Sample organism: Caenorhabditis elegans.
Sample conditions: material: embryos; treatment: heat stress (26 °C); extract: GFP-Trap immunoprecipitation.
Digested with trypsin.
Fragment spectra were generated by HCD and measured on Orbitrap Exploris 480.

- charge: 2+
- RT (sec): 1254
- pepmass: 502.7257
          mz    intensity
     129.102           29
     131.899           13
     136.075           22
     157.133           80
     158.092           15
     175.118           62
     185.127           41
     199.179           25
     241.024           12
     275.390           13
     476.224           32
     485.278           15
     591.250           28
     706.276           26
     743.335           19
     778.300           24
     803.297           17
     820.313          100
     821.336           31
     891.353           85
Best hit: LANDDWDR, 0.99
PTMs: none
Elemental formula: C42H61N13O16
Calculated mass: 1003.4359 Da
Explained intensity: 71%
Bonds covered: 6 of 7
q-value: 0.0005
Protein: Cell division cycle protein 73 (cdc-73, Q9N5U5)
Location: 419-426
Order taken from the database: W6-D7
Assigned peaks: {"y1+ +R": 175.118, "y3+ +WD": 476.224, "y4+ +D": 591.250, "y5+ +D": 706.276, "y6+ +N": 820.313, "y7+ +A": 891.353, "b2+ +LA": 185.127, "y1-NH3+": 158.092, "y6-NH3+": 803.297, "a2+": 157.133}